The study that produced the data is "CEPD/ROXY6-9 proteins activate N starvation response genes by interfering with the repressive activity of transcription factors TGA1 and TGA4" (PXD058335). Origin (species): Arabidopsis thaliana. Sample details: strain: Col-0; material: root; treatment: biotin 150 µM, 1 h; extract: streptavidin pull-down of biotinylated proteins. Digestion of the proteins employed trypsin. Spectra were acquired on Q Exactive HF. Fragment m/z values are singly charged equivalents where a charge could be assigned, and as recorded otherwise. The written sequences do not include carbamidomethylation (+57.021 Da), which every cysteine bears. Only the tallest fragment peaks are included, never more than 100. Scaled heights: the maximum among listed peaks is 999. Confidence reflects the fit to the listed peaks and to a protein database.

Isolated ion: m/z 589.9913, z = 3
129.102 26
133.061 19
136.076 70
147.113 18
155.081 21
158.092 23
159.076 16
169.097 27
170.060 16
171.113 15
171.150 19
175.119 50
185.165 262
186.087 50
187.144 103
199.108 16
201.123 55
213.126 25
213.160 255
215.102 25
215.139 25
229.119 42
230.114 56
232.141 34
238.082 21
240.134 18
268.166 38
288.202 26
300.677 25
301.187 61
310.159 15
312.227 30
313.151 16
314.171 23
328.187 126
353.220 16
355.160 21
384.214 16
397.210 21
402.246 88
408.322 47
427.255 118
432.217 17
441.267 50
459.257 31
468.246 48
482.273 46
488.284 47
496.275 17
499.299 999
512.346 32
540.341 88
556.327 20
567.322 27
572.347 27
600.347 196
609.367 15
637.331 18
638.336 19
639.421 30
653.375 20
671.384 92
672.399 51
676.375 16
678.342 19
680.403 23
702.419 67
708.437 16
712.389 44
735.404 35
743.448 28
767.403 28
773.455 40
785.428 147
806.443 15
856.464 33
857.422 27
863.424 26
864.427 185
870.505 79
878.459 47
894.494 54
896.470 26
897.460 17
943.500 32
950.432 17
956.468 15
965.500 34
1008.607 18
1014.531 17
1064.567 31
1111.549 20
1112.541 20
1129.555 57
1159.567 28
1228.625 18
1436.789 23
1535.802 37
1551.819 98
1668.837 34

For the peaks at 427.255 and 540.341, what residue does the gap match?
It works out to 113.086, which fits leucine or isoleucine (L/I) (residue mass 113.084).

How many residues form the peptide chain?
Peptide length = 18 residues.

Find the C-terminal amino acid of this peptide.
R, arginine.

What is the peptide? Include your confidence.
VLVDIVS(fo)ASANATPGLGR (prob. 85%)

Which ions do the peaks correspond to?
y1 (175.119); y2 (232.141); y4 (402.246); y5 (499.299); y6 (600.347); y6^2 (300.677); y7 (671.384); y8 (785.428); y9 (856.464); y10 (943.500); y11 (1014.531); y12 (1129.555); y13 (1228.625); b2 (213.160); b3 (312.227); b4 (427.255); b5 (540.341); y1-NH3 (158.092); y5-NH3 (482.273); y7-H2O (653.375); y8-H2O^2 (384.214); y12-H2O (1111.549); y12-NH3 (1112.541); b9-H2O (894.494); a2 (185.165); a5 (512.346); int PG (155.081); int AS (159.076); int GL (171.113); int AN (186.087); int TP (199.108); int DI-CO (201.123); int VD (215.102); int DI (229.119); int ASA (230.114); int PGL (268.166); int LVD (328.187)

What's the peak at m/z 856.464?
Ion: y9. m/z: 856.464. Corresponds to the last 9 residues (ANATPGLGR), charge 1+.